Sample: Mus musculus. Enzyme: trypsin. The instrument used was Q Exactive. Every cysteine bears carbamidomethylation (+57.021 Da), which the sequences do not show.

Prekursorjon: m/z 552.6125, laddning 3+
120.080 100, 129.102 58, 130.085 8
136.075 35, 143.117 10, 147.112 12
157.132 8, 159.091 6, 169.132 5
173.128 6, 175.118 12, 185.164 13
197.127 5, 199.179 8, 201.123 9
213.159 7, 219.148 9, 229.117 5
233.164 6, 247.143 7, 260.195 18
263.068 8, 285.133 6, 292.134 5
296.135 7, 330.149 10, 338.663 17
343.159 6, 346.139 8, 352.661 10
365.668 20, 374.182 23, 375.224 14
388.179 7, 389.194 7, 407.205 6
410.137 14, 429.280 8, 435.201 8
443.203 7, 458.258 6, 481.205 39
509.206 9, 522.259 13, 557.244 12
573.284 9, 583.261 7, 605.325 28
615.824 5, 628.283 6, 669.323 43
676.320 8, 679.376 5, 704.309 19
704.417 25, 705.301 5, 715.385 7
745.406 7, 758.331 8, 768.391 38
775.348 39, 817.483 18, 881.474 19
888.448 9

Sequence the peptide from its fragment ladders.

Precursor: m/z 552.6125; charge: 3+; neutral mass: 1654.816 Da.

y series, read from the C-terminus, beginning at water plus a proton (19.018):
y1 147.112: +128.094 = K
y2 260.195: +113.083 = L/I
y3 375.224: +115.029 = D
y4 522.259: +147.035 = M(+15.99)
y5 669.323: +147.064 = F
y6 768.391: +99.068 = V
y7 881.474: +113.083 = L/I
Mass difference, last y ion to MH+: 774.35 = residues left unassigned

For the b series, read from the N-terminus and start from a proton (1.007):
b? 296.135: +295.128 = residues left unassigned
b? 443.203: +147.068 = F
b? 557.244: +114.041 = N
b? 704.309: +147.065 = F
b? 775.348: +71.039 = A
b? 888.448: +113.100 = L/I

That gives <295.128>FNFALVFM[Oxidation]DLK; these steps do not settle the rest. Each L may be isoleucine.

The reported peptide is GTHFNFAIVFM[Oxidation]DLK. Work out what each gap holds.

- GTH: calculated 295.128, observed 295.128
Total: 1654.818 Da calculated, 1654.816 Da from the precursor.

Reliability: high
Peaks accounted for: 120.080 Imm-F, 129.102 y1-H2O, 130.085 y1-NH3, 147.112 y1, 185.164 int(IV-CO), 201.123 int(DL-CO), 213.159 int(IV), 219.148 int(VF-CO), 229.117 int(DL), 247.143 int(VF), 260.195 y2, 263.068 int(M[Oxidation]D), 285.133 int(HF), 296.135 b3, 352.661 b6++, 375.224 y3, 388.179 b7++, 410.137 int(FM[Oxidation]D), 443.203 b4, 458.258 y4-CH4SO, 509.206 int(VFM[Oxidation]D), 522.259 y4, 557.244 b5, 605.325 y5-CH4SO, 669.323 y5, 676.320 a6, 704.309 b6, 758.331 b7-NH3, 768.391 y6, 775.348 b7, 817.483 y7-CH4SO, 881.474 y7, 888.448 b8